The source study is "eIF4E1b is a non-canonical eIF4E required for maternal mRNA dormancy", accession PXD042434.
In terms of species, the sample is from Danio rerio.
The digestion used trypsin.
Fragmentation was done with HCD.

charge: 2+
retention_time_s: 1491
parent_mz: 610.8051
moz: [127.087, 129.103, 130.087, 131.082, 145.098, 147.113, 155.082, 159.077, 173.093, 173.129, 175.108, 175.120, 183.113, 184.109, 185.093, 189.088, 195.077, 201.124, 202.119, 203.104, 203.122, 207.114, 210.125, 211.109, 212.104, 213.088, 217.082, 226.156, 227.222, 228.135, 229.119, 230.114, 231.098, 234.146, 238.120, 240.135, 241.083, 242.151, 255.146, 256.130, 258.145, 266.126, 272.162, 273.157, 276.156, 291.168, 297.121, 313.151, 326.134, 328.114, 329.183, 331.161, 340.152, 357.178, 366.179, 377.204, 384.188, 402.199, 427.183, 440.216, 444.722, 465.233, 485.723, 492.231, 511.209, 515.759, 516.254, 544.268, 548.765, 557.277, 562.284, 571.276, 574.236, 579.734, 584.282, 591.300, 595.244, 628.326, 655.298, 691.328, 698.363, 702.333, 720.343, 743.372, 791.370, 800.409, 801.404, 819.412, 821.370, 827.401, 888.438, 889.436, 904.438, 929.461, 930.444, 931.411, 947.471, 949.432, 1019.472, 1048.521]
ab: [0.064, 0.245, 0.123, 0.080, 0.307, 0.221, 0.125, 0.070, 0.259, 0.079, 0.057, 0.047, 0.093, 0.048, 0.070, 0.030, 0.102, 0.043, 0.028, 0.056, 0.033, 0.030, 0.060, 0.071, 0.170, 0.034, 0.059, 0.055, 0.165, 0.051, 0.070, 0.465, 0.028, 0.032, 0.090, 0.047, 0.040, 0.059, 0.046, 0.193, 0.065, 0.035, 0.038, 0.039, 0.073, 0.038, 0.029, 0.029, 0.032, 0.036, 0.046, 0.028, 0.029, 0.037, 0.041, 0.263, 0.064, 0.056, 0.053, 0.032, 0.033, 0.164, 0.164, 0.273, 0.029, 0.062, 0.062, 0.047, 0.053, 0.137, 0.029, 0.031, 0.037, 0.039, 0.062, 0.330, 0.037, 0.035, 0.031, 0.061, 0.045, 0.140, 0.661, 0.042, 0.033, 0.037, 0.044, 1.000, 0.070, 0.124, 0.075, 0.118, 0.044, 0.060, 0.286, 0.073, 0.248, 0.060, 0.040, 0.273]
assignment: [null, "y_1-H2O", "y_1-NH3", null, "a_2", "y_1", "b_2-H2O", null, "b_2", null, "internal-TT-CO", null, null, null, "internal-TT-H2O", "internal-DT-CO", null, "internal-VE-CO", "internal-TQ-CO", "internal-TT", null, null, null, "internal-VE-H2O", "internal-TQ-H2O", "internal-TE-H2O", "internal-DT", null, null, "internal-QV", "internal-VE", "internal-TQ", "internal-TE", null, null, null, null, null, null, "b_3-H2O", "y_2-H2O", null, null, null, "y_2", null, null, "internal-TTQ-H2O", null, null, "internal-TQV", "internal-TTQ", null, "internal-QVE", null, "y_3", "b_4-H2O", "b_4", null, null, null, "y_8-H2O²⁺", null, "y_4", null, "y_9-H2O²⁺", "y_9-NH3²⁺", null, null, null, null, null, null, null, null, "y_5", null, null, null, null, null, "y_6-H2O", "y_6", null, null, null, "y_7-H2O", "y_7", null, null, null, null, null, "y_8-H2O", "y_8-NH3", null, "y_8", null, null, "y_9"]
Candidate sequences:
#1 ATTQVEVDTEK	very strong
Modifications: none; Elemental formula: C50H85N13O22; Calculated mass: 1219.5932 Da; Error: +2.0 ppm; Backbone bonds with an ion: 9 of 10; Taxon: Danio rerio; Precursor neutral mass: 1219.596 Da